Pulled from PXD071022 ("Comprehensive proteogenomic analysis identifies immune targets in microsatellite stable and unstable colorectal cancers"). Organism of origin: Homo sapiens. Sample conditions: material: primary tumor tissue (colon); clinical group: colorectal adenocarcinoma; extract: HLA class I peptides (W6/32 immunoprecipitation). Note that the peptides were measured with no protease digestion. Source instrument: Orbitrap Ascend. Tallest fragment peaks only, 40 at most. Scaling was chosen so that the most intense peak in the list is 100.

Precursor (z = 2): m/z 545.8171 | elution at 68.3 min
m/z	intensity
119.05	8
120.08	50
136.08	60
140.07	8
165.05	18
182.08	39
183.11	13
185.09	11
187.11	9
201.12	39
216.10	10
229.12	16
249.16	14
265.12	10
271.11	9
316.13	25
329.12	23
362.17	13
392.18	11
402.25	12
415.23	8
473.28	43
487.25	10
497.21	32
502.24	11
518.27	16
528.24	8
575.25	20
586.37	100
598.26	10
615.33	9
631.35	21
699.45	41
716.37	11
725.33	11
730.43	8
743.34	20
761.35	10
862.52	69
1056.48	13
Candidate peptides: {"EVYIIAVQR": "99%"}
Modifications: none | Monoisotopic mass: 1089.6182 Da | Protein match: HEAT repeat-containing protein 5A (HEATR5A, Q86XA9) | Protein positions: 1400-1408 | Organism: Homo sapiens
Marked peaks: Imm-Y at 136.08; a2 at 201.12; b2 at 229.12; b3 at 392.18; y3 at 402.25; y4 at 473.28; b4-H2O at 487.25; y5 at 586.37; y6 at 699.45; y7 at 862.52